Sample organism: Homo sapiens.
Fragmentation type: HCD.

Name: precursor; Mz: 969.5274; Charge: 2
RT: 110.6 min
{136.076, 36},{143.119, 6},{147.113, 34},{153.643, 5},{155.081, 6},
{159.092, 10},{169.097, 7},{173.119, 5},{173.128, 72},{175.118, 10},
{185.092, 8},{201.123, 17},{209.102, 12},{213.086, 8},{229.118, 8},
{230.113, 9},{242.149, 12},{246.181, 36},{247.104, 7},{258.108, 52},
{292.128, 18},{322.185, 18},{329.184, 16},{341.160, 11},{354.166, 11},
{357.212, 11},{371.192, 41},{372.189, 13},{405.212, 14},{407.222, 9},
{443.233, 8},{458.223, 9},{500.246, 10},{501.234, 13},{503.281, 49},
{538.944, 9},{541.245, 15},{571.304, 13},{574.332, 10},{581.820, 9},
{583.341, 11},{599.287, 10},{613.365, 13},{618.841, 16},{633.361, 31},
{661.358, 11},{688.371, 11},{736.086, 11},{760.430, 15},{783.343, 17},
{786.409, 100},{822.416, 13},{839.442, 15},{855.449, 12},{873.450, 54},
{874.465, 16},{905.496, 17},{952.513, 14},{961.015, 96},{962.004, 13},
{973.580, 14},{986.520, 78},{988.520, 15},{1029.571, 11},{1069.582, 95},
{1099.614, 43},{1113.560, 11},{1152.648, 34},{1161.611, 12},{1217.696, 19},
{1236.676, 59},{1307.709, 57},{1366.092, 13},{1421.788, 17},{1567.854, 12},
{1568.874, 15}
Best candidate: QELFLAHILSPWGAEVK (0.99)
PTMs: none
Calculated monoisotopic mass: 1937.0411 Da
Mass error: -0.4 ppm
Explained intensity: 62%
From protein: Poly [ADP-ribose] polymerase 1 (PARP1, P09874)
Location: 470-486
Protein's organism: Homo sapiens
Neutral mass: 1937.040 Da
Stretches of unproven order: F4-L5, P11-W12, G13-E15
Annotation: 147.11 y1, 159.09 immonium W, 173.13 LS-28 internal, 185.09 SP internal, 201.12 LS internal, 209.10 AH internal, 229.12 EV internal, 230.11 a2, 246.18 y2, 258.11 b2, 322.19 LAH internal, 341.16 PWG internal, 354.17 b3-17, 357.21 y3-18, 371.19 b3, 500.25 b4-18, 501.23 b4-17, 503.28 y5, 618.84 y11^2, 786.41 y7, 822.42 b7-17, 839.44 b7, 855.45 y8-18, 873.45 y8, 905.50 y16^2, 952.51 b8, 961.02 prec-17^2, 986.52 y9, 1099.61 y10, 1152.65 b10, 1236.68 y11, 1307.71 y12, 1567.85 y14